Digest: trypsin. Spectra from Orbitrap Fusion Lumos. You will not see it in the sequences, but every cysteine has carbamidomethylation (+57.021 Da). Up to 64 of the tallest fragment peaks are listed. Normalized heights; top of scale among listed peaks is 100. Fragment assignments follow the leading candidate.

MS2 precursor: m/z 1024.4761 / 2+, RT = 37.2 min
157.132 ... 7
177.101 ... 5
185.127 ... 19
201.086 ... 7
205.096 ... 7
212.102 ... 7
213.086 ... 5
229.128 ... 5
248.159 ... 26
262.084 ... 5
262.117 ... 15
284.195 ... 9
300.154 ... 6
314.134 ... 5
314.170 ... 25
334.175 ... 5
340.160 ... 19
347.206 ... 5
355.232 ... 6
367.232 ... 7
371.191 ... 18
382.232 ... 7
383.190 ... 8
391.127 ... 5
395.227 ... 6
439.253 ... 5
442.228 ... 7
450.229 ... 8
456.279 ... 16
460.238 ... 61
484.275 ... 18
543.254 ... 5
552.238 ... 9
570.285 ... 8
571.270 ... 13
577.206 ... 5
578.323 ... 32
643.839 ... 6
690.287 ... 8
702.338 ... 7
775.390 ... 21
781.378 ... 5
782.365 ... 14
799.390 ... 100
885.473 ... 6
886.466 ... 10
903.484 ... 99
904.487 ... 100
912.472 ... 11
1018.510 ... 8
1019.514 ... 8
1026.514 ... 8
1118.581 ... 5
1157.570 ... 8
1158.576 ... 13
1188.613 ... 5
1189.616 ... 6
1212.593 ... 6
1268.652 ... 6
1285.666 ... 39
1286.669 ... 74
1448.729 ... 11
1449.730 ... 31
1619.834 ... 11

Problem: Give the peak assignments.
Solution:
177.101: a2
205.096: b2
248.159: y2
262.117: b3
314.134: int. PDT
340.160: int. PNQ
391.127: int. NM[Oxidation]E
442.228: y4-H2O
460.238: y4
543.254: b6-NH3
552.238: int. PNQPD
570.285: y5-H2O
571.270: y5-NH3
577.206: int. NM[Oxidation]EW
690.287: b7-NH3
702.338: y6
781.378: y7-H2O
782.365: y7-NH3
799.390: y7
912.472: y8
1026.514: y9
1212.593: y10

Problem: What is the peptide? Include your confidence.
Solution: GFGLANM[Oxidation]EWNIPNQPDTK
Confidence in the match: secure, 99%

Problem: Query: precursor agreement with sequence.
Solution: From the calculated m/z, 1024.4807, an error of -4.5 ppm follows.

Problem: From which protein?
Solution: Beta-lactamase peptidase family S12 (Fjoh_0500, A5FMN5), residues 60 to 77.